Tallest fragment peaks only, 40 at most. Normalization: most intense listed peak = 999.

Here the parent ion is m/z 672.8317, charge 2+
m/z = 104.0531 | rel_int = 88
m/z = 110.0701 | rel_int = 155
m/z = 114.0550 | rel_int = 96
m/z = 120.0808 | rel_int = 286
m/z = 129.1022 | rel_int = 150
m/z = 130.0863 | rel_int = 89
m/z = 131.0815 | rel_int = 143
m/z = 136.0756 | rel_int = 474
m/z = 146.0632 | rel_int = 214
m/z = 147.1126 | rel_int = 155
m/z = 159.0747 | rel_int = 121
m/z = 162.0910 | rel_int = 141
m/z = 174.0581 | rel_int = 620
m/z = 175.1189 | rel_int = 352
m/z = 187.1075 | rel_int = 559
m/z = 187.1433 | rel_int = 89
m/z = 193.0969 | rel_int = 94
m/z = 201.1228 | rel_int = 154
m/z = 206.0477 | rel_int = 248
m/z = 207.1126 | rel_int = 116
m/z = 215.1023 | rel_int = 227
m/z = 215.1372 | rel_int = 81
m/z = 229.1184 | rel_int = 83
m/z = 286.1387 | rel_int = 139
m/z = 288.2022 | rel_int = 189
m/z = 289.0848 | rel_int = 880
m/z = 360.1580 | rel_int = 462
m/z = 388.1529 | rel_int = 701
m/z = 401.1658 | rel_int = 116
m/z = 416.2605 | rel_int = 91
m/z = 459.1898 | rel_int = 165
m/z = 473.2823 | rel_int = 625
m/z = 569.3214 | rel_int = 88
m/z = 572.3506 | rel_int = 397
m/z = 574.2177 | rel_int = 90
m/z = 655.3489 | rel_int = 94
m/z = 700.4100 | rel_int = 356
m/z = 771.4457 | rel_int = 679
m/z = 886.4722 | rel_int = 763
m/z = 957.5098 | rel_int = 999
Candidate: (ac)-MDVADAQVGQLR
How sure: very strong
PTMs: acetylation on the N-terminus
Molecular formula: C55H93N17O20S
Calculated monoisotopic mass: 1343.6503 Da
Error: -1.1 ppm
Explained intensity: 75%
Cleavages seen: 11 of 11
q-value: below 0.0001
Protein match: DNA replication licensing factor Mcm6 (Mcm6, Q9V461)
Order not fixed by the main ion series: none
Peak annotations: [(104.05, "immonium M"), (146.06, "a1"), (174.06, "b1"), (175.12, "y1"), (187.11, "internal DV-CO"), (215.10, "internal DV"), (286.14, "internal DVA"), (288.20, "y2"), (289.08, "b2"), (360.16, "a3"), (388.15, "b3"), (401.17, "internal DVAD"), (416.26, "y3"), (459.19, "b4"), (473.28, "y4"), (572.35, "y5"), (574.22, "b5"), (700.41, "y6"), (771.45, "y7"), (886.47, "y8"), (957.51, "y9")]

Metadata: The sample was prepared from Drosophila melanogaster. The proteins had been digested by trypsin. Instrument and fragmentation method: Q Exactive, HCD.